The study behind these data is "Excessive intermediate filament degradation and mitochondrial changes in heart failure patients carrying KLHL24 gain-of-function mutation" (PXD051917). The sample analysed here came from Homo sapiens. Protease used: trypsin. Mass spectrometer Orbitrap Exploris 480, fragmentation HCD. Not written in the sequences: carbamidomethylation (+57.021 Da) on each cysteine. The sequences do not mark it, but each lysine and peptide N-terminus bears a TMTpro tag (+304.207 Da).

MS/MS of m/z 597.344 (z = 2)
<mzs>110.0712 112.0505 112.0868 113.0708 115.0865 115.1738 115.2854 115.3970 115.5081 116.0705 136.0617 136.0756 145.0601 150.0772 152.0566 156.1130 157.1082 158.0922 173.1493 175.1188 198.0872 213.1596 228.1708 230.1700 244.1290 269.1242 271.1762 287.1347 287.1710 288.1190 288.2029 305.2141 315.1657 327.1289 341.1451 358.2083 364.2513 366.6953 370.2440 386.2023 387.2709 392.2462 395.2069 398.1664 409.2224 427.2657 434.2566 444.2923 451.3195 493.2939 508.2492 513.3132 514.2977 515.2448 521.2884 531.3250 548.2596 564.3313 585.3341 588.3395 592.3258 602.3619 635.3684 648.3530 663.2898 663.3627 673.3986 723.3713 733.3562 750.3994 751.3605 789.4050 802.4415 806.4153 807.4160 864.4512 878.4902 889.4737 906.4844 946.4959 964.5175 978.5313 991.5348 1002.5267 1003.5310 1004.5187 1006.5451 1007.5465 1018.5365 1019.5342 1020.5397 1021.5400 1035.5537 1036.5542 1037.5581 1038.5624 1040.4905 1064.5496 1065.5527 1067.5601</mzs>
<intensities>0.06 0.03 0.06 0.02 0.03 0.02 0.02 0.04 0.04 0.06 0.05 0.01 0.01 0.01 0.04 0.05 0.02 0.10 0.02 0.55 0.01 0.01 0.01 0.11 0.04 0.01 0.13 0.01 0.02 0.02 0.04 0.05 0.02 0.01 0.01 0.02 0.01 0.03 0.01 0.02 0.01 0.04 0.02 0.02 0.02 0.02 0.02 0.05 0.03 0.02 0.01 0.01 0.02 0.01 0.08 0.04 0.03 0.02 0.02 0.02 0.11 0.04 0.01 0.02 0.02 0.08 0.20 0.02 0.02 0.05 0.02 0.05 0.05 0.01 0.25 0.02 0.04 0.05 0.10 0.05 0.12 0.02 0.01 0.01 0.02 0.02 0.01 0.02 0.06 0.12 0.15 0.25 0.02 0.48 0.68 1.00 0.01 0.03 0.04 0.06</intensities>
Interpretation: SEAASGVLR
Confidence: 0.99
Formula: C44[13C]7H89N13[15N]2O17; Matched intensity: 35%; From protein: Zinc finger protein 185 (ZNF185, O15231); Location: 178-186; Species: Homo sapiens; Measured neutral mass: 1192.673 Da; Residues whose order the peaks leave open: none
Annotated peaks: 175.1188 y1, 288.2029 y2, 387.2709 y3, 444.2923 y4, 531.3250 y5, 602.3619 y6, 673.3986 y7, 802.4415 y8, 392.2462 b1, 521.2884 b2, 592.3258 b3, 663.3627 b4, 750.3994 b5, 807.4160 b6, 906.4844 b7, 157.1082 y1-H2O, 158.0922 y1-NH3, 271.1762 y2-NH3, 370.2440 y3-NH3, 427.2657 y4-NH3, 513.3132 y5-H2O, 514.2977 y5-NH3, 585.3341 y6-NH3, 789.4050 b6-H2O, 364.2513 a1, 493.2939 a2, 564.3313 a3, 635.3684 a4, 878.4902 a7, 588.3395 precursor-H2O²⁺, 244.1290 internal SGV, 287.1347 internal AASG, 315.1657 internal ASGV, 112.0868 immonium R-NH3, 305.2141 whole tag